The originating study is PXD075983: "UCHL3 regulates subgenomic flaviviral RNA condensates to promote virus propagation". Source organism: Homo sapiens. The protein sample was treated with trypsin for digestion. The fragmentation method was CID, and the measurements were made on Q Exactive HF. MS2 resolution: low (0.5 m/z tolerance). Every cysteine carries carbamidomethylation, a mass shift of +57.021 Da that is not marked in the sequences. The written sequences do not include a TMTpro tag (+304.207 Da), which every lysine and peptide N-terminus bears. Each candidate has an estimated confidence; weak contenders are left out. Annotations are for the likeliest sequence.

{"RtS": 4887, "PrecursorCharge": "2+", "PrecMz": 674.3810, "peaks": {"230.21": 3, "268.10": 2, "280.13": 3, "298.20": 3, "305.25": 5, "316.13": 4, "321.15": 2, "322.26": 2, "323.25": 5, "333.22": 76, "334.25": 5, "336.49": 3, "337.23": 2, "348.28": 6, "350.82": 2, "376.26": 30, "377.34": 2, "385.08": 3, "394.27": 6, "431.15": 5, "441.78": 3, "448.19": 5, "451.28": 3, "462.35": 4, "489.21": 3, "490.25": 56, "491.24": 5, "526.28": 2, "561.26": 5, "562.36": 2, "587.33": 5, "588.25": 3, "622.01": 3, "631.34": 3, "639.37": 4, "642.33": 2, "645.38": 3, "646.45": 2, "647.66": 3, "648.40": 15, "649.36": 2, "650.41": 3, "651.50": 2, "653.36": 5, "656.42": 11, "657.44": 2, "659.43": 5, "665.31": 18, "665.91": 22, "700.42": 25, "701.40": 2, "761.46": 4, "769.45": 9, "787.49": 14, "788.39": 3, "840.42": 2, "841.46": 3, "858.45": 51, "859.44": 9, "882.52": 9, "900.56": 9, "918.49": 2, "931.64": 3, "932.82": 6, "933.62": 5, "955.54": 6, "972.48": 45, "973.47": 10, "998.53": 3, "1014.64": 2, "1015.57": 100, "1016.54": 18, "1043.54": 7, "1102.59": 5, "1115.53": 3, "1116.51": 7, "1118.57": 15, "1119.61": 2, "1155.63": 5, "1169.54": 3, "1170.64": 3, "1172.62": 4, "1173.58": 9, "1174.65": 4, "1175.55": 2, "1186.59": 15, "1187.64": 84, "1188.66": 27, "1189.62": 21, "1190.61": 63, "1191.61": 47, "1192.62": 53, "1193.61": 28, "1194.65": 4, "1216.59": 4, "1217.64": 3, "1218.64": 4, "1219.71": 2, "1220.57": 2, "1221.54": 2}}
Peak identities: y3 +SAR 333.22; y4 +D 448.19; y5 +L 561.26; y6 +S 648.40; y7 +L 761.46; y8 +P 858.45; y9 +N 972.48; b1 +A 376.26; b2 +N 490.25; b3 +P 587.33; b4 +L 700.42; b5 +S 787.49; b6 +L 900.56; b7 +D 1015.57; b8 +S 1102.59; b9 +A 1173.58; y4-NH3 431.15; y6-NH3 631.34; y8-H2O 840.42; y8-NH3 841.46; y9-NH3 955.54; b5-H2O 769.45; b6-H2O 882.52; b7-NH3 998.53; b9-H2O 1155.63; a1 348.28; a2 462.35; precursor-H2O 2+ 665.31; b1 iso1 377.34; b2 iso1 491.24; y5 iso1 562.36; y6 iso1 649.36; b4 iso1 701.40; b5 iso1 788.39; y8 iso1 859.44; y9 iso1 973.47; b7 iso1 1016.54; b9 iso1 1174.65
Best match: ANPLSLDSAR
Confidence: secure
Other contenders: n/a
PTMs: only the fixed ones | Chemical formula: C51[13C]7H99N15[15N]2O19 | Monoisotopic mass: 1346.7479 Da | Backbone bonds with an ion: 9 of 9 | Protein: Insulin receptor substrate 4 (IRS4, O14654) | Observed mass: 1346.747 Da